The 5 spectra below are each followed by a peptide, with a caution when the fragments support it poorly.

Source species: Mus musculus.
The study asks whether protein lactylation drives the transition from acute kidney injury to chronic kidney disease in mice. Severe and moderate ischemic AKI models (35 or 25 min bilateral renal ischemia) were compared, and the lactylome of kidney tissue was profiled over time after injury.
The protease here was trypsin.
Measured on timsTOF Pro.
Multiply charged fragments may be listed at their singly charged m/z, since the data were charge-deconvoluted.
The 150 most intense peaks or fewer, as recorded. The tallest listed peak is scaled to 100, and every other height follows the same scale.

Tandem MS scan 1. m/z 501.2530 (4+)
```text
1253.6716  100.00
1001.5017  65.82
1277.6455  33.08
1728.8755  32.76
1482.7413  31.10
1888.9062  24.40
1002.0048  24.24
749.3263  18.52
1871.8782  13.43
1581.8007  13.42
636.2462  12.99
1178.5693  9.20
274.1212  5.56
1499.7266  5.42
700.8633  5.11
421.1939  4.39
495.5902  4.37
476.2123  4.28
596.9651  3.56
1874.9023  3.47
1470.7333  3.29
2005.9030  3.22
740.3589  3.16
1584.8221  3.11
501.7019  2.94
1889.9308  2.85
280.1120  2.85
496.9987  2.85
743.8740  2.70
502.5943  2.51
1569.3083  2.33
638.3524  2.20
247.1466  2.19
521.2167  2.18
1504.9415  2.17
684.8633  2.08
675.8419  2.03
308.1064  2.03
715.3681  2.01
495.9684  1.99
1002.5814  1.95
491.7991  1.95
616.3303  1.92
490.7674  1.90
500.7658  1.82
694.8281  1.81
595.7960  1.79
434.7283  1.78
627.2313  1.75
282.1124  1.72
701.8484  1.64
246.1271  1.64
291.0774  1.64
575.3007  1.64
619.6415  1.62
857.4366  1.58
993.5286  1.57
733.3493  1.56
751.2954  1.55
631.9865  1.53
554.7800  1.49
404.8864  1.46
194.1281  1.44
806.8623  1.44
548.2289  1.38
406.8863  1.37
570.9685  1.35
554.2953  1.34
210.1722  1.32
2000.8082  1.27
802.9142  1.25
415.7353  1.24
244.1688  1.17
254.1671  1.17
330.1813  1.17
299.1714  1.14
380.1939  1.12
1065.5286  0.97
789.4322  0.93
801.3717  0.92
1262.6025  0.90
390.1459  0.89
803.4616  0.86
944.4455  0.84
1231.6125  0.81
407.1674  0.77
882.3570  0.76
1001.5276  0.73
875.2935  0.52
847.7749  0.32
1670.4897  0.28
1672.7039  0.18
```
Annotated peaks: y4 (638.3524); y9 (1253.6716); y11 +ND (1482.7413); y12 +V (1581.8007); y13 +F (1728.8755); y14 +C(cam) (1888.9062); b2 +IC(cam) (274.1212); b3 +F (421.1939); b6 +VND (749.3263); y10-H2O++ (675.8419); y14-NH3 (1871.8782); a2 (246.1271); p-NH3++++ (496.9987); p++ (1001.5017); int. C(cam)F-CO (280.1120); int. C(cam)F (308.1064); int. FVND (476.2123); int. C(cam)FVN (521.2167); int. PRPQH (616.3303); p++ 13C (1002.0048)
Sequence: IC(cam)FVNDPRPQHK(hib)YNK, 75% / IC(cam)FVNDPRPQHKYNK(hib), 15%
The site of the modification is ambiguous.

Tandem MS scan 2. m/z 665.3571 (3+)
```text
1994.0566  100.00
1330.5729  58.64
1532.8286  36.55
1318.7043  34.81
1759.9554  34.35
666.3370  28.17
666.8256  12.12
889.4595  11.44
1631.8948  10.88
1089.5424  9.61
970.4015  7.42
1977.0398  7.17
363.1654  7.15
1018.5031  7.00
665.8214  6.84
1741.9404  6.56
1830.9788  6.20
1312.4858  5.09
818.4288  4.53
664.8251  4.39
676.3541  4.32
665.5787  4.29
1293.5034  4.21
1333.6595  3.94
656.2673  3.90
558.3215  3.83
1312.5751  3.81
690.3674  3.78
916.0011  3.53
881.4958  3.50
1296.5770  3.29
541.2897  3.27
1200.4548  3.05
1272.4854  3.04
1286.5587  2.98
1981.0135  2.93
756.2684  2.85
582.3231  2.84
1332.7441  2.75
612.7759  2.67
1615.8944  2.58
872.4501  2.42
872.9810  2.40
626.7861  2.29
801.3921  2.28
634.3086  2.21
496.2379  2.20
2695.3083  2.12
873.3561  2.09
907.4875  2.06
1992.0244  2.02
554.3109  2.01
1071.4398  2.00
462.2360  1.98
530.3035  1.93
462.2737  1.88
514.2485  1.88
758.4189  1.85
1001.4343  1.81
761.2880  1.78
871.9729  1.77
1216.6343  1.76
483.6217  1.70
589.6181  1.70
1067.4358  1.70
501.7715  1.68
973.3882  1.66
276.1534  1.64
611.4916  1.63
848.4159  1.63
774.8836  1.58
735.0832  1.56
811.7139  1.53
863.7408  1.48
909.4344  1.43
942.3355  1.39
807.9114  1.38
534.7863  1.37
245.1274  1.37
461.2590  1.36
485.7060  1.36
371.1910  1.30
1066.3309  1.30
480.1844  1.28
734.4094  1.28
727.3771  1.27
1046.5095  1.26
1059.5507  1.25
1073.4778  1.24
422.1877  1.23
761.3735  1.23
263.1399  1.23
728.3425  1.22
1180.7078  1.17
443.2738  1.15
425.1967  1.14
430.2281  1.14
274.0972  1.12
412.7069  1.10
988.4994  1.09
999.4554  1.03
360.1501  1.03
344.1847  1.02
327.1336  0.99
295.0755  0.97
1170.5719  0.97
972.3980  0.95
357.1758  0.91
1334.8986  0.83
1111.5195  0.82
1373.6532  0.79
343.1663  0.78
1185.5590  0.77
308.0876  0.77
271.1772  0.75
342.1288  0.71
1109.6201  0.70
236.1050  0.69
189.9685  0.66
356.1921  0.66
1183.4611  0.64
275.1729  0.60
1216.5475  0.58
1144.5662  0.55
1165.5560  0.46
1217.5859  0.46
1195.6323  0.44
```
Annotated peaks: y5 (558.3215); y12 (1318.7043); y13 +K(hib) (1532.8286); y14 +V (1631.8948); y15 +Q (1759.9554); y16 +A (1830.9788); y16++ (916.0011); b3 +YAQ (363.1654); b4 +V (462.2360); b5 +K(hib) (676.3541); b9 (1046.5095); y5-NH3 (541.2897); y13-NH3++ (758.4189); y15-H2O (1741.9404); y15-NH3++ (871.9729); y16-NH3++ (907.4875); p (1994.0566)
Sequence: YAQVK(hib)PDGTYVKPLSNK, 40%

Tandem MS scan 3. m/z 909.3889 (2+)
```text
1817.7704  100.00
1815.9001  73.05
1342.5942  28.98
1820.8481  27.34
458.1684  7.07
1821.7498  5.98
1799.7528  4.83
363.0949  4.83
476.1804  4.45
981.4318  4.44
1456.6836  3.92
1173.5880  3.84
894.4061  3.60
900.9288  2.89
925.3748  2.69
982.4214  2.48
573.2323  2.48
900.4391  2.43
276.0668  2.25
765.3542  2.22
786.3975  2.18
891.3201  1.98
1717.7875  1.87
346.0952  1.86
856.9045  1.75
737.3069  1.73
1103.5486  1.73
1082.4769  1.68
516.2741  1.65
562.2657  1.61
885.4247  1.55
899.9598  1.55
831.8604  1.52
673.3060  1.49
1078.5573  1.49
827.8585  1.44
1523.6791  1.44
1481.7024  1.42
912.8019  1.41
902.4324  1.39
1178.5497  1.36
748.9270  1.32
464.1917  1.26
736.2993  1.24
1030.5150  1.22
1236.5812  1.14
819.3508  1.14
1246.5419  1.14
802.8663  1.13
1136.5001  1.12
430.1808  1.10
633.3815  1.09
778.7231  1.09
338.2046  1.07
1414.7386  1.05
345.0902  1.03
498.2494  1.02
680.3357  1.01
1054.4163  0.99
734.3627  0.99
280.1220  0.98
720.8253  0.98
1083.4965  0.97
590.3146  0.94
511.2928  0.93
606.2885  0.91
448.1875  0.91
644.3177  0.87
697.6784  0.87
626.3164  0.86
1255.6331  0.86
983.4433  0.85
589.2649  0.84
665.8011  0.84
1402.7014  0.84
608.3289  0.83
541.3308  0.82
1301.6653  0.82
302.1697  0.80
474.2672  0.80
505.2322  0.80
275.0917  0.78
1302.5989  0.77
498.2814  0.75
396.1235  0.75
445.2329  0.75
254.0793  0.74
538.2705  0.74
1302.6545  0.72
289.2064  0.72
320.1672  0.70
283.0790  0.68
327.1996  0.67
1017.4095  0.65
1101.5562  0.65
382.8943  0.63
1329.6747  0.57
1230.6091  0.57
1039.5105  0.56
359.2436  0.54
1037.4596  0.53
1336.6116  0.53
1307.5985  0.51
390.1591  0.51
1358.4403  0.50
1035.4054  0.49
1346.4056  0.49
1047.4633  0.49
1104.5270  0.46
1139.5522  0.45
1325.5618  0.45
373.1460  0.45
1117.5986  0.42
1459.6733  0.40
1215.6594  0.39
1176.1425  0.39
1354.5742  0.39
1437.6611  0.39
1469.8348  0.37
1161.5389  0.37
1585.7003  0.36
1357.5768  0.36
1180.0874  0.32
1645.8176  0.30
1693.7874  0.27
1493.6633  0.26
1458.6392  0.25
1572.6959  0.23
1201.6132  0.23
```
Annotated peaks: y3 +EC(cam)R (464.1917); y5 +SK(hib) (765.3542); y6 +E (894.4061); y7 +S (981.4318); y8 +T (1082.4769); y10 +PY (1342.5942); b2 +DC(cam) (276.0668); b3 +S (363.0949); b4 +L (476.1804); b5 +P (573.2323); b6 +Y (736.2993); b11 (1354.5742); y10-NH3 (1325.5618); y11-H2O (1437.6611); b3-H2O (345.0902); b4-H2O (458.1684); b9-H2O (1035.4054); a4 (448.1875); p (1817.7704)
Sequence: DC(cam)SLPYTSESK(hib)EC(cam)R, 90%

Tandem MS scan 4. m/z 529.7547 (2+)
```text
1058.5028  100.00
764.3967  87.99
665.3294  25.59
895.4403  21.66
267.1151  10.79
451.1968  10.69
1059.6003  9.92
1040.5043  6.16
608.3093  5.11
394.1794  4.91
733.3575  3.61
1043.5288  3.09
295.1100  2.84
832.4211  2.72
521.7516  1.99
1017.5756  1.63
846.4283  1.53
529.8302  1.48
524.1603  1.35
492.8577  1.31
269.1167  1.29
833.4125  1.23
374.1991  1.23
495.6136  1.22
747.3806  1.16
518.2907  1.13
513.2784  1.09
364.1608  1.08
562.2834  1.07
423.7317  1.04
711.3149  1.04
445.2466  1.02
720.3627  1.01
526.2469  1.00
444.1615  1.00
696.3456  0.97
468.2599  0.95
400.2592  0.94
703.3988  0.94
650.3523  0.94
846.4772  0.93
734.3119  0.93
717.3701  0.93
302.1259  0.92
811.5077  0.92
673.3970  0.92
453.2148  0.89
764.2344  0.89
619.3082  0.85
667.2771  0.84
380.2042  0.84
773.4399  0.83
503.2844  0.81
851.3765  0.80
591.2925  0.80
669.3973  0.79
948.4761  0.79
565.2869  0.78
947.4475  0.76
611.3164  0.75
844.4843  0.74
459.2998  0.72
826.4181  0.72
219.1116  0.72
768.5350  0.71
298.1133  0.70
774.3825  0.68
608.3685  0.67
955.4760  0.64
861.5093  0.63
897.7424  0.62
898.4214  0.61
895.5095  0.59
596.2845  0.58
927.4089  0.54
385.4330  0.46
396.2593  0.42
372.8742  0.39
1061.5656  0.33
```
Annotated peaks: y3 +C(cam)GK (364.1608); y4 +S (451.1968); y5 +K(hib) (665.3294); y6 +V (764.3967); y7 +M (895.4403); b2 +YM (295.1100); b3 +V (394.1794); b4 +K(hib) (608.3093); y6-NH3 (747.3806); b4-NH3 (591.2925); a2 (267.1151); p (1058.5028); int. MVK(hib) (445.2466)
Sequence: YMVK(hib)SC(cam)GK, 90%

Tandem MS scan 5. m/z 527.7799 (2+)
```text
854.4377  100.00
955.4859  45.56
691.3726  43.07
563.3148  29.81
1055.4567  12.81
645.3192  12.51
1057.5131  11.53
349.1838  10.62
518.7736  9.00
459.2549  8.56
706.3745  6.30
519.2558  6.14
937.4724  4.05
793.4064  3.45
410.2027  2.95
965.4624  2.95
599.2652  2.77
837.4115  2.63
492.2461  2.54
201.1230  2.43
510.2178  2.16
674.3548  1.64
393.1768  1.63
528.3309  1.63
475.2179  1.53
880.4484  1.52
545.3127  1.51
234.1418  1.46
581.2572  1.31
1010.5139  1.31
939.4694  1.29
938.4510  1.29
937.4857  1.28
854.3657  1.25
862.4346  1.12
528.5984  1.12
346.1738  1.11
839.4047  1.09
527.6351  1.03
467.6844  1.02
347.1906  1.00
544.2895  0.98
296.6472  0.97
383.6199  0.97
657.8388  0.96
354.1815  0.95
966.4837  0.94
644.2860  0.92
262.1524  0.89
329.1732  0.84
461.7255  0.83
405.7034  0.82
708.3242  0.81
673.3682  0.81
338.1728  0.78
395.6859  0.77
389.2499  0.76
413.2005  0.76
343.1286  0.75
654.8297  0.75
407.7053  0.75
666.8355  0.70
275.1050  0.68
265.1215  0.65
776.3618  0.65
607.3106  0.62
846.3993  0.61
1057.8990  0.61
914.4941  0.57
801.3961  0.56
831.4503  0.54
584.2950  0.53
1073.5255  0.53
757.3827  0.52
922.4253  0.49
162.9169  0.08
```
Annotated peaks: y2 +SR (262.1524); y3 +S (349.1838); y4 +K(hib) (563.3148); y5 +Q (691.3726); y6 +Y (854.4377); y7 +T (955.4859); b2 +VT (201.1230); b4 +YQ (492.2461); b5 +K(hib) (706.3745); b6 +S (793.4064); b7 +S (880.4484); y5-H2O (673.3682); y5-NH3 (674.3548); y6-NH3 (837.4115); y7-H2O (937.4724); y7-NH3 (938.4510); b3-H2O (346.1738); b4-NH3 (475.2179); b7-H2O (862.4346); p-H2O++ (518.7736); int. TYQ (393.1768); int. TYQK(hib) (607.3106)
Sequence: VTYQK(hib)SSR, 90%